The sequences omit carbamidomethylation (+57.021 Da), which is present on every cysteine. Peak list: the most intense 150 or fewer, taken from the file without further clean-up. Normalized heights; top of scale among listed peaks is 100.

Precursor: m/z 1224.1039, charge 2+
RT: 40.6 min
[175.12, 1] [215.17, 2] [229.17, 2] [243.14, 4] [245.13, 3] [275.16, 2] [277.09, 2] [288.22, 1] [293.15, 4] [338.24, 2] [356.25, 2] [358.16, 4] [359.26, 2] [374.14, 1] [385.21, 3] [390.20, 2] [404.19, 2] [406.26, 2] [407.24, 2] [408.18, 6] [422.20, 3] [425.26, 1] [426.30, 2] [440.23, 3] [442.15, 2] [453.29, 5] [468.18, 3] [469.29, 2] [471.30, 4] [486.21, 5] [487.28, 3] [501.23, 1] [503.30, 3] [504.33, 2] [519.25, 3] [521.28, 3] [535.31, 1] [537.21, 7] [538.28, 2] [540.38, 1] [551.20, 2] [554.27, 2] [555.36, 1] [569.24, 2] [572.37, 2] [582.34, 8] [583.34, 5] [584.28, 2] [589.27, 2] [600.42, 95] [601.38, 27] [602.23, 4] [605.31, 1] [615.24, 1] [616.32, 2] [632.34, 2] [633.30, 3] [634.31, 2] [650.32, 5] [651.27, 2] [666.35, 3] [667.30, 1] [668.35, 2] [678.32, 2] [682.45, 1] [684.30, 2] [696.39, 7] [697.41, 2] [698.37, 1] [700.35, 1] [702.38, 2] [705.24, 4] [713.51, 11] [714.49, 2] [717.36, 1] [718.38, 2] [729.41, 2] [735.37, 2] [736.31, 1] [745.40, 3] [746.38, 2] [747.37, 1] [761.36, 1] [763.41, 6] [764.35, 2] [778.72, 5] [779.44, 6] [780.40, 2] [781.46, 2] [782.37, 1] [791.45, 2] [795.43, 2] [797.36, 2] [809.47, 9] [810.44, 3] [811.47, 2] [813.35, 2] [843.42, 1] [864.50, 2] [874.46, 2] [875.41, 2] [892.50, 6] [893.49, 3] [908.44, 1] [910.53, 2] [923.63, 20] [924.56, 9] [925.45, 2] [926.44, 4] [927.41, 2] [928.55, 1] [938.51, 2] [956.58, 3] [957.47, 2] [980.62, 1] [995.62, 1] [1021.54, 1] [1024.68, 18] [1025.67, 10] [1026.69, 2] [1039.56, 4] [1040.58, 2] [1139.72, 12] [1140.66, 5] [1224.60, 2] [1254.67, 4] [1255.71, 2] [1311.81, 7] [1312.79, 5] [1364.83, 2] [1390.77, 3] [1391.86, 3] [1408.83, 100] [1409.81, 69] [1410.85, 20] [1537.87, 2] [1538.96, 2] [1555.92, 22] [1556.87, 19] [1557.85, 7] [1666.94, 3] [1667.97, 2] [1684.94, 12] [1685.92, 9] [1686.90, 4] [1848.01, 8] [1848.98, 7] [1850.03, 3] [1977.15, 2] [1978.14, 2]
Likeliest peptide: ELLDEYEFPGDDTPIIPGSALR
P(correct): 99%
Modifications: none; Error: +1.2 ppm; Intensity explained: 61%; Cleavages seen: 12 of 21; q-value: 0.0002
Matched peaks:
215.17	a2
243.14	b2
338.24	b3-18
453.29	b4-18
471.30	b4
503.30	y5
572.37	a5
600.42	y6 or b5
713.51	y7
714.49	y7 iso1
735.37	a6
745.40	b6-18
746.38	b6-18 iso1
763.41	b6
764.35	b6 iso1
809.47	y8-17
810.44	y8-17 iso1
864.50	a7
874.46	b7-18
892.50	b7
893.49	b7 iso1
923.63	y9
1024.68	y10
1025.67	y10 iso1
1039.56	b8
1040.58	b8 iso1
1139.72	y11
1140.66	y11 iso1
1254.67	y12
1255.71	y12 iso1
1311.81	y13
1312.79	y13 iso1
1390.77	y14-18
1391.86	y14-17
1408.83	y14
1409.81	y14 iso1
1555.92	y15
1556.87	y15 iso1
1666.94	y16-18
1684.94	y16
1685.92	y16 iso1
1977.15	y18
1978.14	y18 iso1

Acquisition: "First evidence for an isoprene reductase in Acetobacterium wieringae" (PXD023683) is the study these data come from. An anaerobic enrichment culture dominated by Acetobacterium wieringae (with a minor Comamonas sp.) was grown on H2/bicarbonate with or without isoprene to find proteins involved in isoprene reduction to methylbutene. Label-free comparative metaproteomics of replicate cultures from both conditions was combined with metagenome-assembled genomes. Pooled cell aggregates bead-beaten, 30 kDa filter washed, FASP with DTT/iodoacetamide and trypsin; nanoLC C18 30 min gradient, Orbitrap Fusion Lumos positive ESI data-dependent acquisition, label-free. Sample details: organism: enrichment culture (Acetobacterium wieringae and Comamonas sp.); material: cells; medium: H2/bicarbonate minimal medium; treatment: isoprene; time: 10 days. The peptides result from digestion with trypsin. Acquisition details: instrument Orbitrap Fusion Lumos, fragmentation HCD. Low-resolution MS/MS; allow 0.5 m/z on fragment masses.